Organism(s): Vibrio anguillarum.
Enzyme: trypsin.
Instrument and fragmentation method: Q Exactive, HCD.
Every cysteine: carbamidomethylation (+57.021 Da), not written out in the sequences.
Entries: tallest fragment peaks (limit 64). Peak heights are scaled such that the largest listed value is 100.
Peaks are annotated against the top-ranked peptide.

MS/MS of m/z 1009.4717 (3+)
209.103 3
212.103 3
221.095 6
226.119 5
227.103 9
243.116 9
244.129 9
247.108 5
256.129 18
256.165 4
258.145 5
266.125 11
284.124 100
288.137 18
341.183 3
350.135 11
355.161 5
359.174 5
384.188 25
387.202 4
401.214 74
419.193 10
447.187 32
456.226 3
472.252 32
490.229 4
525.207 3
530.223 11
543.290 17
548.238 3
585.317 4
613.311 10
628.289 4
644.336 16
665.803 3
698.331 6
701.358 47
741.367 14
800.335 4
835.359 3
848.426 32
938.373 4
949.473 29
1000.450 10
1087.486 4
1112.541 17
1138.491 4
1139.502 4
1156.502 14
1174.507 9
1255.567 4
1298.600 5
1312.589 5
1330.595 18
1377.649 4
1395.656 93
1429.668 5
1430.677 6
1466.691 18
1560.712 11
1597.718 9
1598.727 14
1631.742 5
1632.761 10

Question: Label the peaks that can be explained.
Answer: 401.214 is y3 +PER; 472.252 is y4 +A; 543.290 is y5 +A; 644.336 is y6 +T; 701.358 is y7 +G; 848.426 is y8 +F; 949.473 is y9 +T; 1112.541 is y10 +Y; 1298.600 is y12 +GE; 1395.656 is y13 +P; 698.331 is y13²⁺; 1466.691 is y14 +A; 1597.718 is y15 +M; 258.145 is b3 +SLG; 613.311 is b6 +FAH; 741.367 is b7 +Q; 1000.450 is b10 +SGD; 1087.486 is b11 +S; 1174.507 is b12 +S; 1330.595 is b14 +VG; 665.803 is b14²⁺; 1429.668 is b15 +V; 1560.712 is b16 +M; 1631.742 is b17 +A; 384.188 is y3-NH3; 1377.649 is y13-H2O; 387.202 is b4-H2O; 1156.502 is b12-H2O; 1255.567 is b13-H2O; 628.289 is b13-H2O²⁺; 1312.589 is b14-H2O; 585.317 is a6; 209.103 is AH internal; 226.119 is APG internal; 227.103 is PE internal; 244.129 is SVG internal; 256.165 is VGV internal; 266.125 is HQ internal; 284.124 is PGE internal; 288.137 is GVM internal; 341.183 is TAAP internal; 350.135 is GEY internal; 355.161 is APGE internal; 359.174 is GVMA internal; 447.187 is PGEY internal; 548.238 is PGEYT internal; 1430.677 is b15+i; 1598.727 is y15+i

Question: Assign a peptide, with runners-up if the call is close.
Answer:
  SLGFAHQSGDSSVGVMAPGEYTFGTAAPER	0.99

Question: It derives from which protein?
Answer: Pyrimidine/purine nucleoside phosphorylase (ppnP, A0ABR9Z5H1), residues 29 to 58.

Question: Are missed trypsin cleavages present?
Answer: None present.

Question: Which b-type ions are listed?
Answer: b3, b6, b7, b10, b11, b12, b14, b15, b16 and b17.

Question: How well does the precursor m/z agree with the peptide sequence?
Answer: From the calculated m/z, 1009.4698, an error of +1.9 ppm follows.